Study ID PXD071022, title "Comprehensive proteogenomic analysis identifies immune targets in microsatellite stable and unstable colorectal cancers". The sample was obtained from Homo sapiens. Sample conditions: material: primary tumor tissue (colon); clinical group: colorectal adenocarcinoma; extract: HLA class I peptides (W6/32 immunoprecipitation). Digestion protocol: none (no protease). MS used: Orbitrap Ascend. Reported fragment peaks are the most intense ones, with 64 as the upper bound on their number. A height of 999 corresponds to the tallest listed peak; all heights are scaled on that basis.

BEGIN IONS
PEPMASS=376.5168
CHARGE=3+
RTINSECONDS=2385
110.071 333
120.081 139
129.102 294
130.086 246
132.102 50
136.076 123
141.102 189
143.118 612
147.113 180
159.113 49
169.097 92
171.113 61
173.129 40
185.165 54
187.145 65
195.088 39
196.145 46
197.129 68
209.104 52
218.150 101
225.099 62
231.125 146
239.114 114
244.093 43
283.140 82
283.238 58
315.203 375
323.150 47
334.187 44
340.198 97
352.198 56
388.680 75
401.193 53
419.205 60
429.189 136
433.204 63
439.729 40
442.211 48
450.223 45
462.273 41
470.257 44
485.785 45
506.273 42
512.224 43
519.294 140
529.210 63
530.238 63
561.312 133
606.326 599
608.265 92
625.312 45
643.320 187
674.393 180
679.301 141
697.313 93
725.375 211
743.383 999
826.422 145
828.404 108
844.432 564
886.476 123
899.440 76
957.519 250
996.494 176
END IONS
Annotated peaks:
ion	m/z
y1 +L	132.102
y3 +HA	340.198
y7	828.404
y8 +A	899.440
y8++	450.223
y9 +P	996.494
imm H	110.071
Proposed peptides:
1. MPANMDKHAL: probable
Mods: none
Chemical formula: C47H78N14O14S2
Monoisotopic mass: 1126.5263 Da
Explained intensity: 10%
Backbone bonds with an ion: 5 of 9
From protein: Cytosolic purine 5'-nucleotidase (NT5C2, P49902)
Residues: 15-24
Taxon: Homo sapiens
Order not shown by the fragments: N4-K7, H8-A9
Looks chimeric with: AVLTHSGFPAK/3 at m/z 376.55, with y1 147.113, b2 171.113, y2 218.150, y3 315.203, y4 462.273, y5 519.294, y6 606.326, y7 743.383, y8 844.432, y9 957.519